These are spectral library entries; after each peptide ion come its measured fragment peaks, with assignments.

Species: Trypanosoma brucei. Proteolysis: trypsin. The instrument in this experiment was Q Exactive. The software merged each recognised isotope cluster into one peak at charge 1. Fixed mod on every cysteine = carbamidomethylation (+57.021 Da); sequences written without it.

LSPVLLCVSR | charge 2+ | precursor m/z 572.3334
110.072;6
120.081;23
129.103;4
136.076;6
147.113;3
157.097;4 [int(SP-CO)]
169.134;46 [int(PV-CO)]
173.129;13 [a2]
175.119;9 [y1]
185.092;4 [int(SP)]
197.129;37 [int(PV)]
199.181;25 [int(LL-CO)]
201.124;9 [b2]
227.176;7 [int(LL)]
233.165;6
234.146;3
240.098;5
262.151;4 [y2]
280.166;3 [b3-H2O]
284.161;5 [int(SPV)]
310.213;17 [int(PVL)]
353.182;7
361.219;4 [y3]
397.246;5 [b4]
473.285;3
518.274;9
521.251;26 [y4]
544.324;3
549.287;3
631.358;7
634.335;44 [y5]
678.331;5
698.332;4
730.422;3
747.419;100 [y6]
785.346;4
846.489;27 [y7]
882.414;16
918.505;22
943.541;75 [y8]
Posterior probability: 0.99

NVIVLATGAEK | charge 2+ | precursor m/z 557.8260
101.071;26
110.072;28
120.081;57
129.102;35 [y1-H2O]
136.076;25
141.102;12
147.113;17 [y1]
169.097;18
175.119;30
185.165;27
186.124;100 [a2]
197.128;14
213.160;17
214.119;51 [b2]
215.139;17
221.128;87
249.124;27
272.173;13
327.203;22 [b3]
358.198;14
505.262;18 [y5]
549.278;28
576.299;26 [y6]
655.433;16
677.409;13
689.380;38 [y7]
711.346;19
766.462;13
779.348;25
788.453;47 [y8]
793.407;22
814.443;14
901.536;56 [y9]
916.406;20
1031.438;34
1112.633;31
1188.528;31
1319.562;33
1418.637;14
1483.750;15
Posterior probability: 0.99

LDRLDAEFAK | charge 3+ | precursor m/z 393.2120
102.055;24 [imm(E)]
110.072;9
120.081;50 [imm(F)]
129.103;47 [y1-H2O]
130.087;33 [y1-NH3]
136.076;25
143.118;9
147.113;57 [y1]
149.024;55
159.092;12
167.034;8
175.119;16
199.181;8
201.124;8 [a2]
218.150;28 [y2]
226.155;8
243.134;10
244.166;57
254.150;21
282.145;12
357.253;20
365.219;23 [y3]
411.187;8
468.282;16
474.283;8
486.292;21
500.245;28 [int(DRLD)]
558.339;12
565.298;10 [y5]
613.331;21 [b5]
673.406;11
700.326;40
769.429;16
813.409;8 [b7]
847.393;24
890.437;11
918.431;16
949.512;23 [y8]
1046.522;15 [y9-H2O]
1064.539;100 [y9]
Posterior probability: 0.99